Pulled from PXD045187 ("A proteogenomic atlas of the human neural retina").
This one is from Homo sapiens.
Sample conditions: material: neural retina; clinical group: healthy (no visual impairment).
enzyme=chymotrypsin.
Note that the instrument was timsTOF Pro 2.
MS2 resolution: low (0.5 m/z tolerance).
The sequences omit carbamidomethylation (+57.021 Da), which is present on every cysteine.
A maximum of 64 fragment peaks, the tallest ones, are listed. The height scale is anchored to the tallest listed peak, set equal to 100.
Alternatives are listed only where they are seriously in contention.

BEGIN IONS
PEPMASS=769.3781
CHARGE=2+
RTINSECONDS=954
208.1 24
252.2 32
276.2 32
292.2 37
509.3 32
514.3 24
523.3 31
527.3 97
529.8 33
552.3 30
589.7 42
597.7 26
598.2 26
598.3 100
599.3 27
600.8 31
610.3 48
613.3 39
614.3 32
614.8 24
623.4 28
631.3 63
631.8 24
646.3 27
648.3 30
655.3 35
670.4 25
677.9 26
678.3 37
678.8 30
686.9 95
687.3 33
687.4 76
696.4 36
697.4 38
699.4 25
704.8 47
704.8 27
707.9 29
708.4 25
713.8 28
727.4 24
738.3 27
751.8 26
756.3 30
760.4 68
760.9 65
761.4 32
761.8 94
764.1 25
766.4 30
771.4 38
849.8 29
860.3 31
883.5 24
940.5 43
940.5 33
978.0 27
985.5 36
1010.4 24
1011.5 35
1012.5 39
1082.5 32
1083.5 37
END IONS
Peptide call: (-17.03)-QSEKAAGSVSKSTQF
Assignment confidence: 0.99
Other possibilities: none in contention
PTMs: cyclisation to pyroglutamate on the N-terminus; Calculated monoisotopic mass: 1536.7420 Da; Intensity explained: 29%; Bonds covered: 8 of 14; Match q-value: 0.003; Taxon: Homo sapiens; Neutral mass: 1536.742 Da; Order not shown by the fragments: E3-K4, S8-V9, K11-F15
Fragment assignments: 276.2: y2-H2O, 509.3: b5-H2O, 527.3: b5, 598.3: b6, 599.3: b6 iso1, 610.3: y5, 655.3: b7, 670.4: y13^2, 697.4: y6, 704.8: y14-H2O^2, 713.8: y14^2, 760.4: parent-H2O^2, 883.5: y8, 940.5: y9, 1011.5: y10, 1082.5: y11